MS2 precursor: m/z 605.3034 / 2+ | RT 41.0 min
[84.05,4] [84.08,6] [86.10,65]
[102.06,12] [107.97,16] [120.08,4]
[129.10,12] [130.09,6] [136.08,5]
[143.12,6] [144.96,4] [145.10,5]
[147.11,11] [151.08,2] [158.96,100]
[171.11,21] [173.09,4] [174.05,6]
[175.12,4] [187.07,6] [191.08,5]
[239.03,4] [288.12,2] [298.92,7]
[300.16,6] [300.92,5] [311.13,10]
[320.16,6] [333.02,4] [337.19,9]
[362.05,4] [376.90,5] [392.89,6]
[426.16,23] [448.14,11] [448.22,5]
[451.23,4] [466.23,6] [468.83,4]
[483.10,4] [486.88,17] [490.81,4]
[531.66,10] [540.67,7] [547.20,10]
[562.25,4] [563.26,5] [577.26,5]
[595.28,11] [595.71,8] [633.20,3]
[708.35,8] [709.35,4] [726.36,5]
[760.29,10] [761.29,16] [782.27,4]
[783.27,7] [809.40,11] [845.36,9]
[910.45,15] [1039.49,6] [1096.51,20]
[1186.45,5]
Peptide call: LGETTLEEW[+3.9949]K, 90%
Modifications: oxidation to kynurenine on W9
Formula: C53H84N12O20
Bonds covered: 9 of 9
Protein's organism: Homo sapiens
Marked peaks:
86.10	immonium L/I
171.11	b2
1096.51	y9
910.45	y7
102.06	immonium E
129.10	y1-H2O
595.28	y4
147.11	y1
809.40	y6
337.19	y2
708.35	y5
320.16	y2-NH3
1039.49	y8
300.16	b3
84.08	immonium K-NH3
130.09	y1-NH3
143.12	a2
466.23	y3
577.26	y4-H2O
726.36	b7-H2O
448.22	y3-H2O
562.25	internal-LEEW[+3.9949]
84.05	immonium E-H2O
288.12	internal-GET

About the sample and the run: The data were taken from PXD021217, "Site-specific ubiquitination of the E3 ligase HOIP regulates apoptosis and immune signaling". This one is from Homo sapiens. Conditions of this sample: strain: HEK293T; material: cells; extract: GST-linear TUBE pulldown, in-gel tryptic digest. enzyme=trypsin. Spectra were recorded on Q Exactive using HCD fragmentation.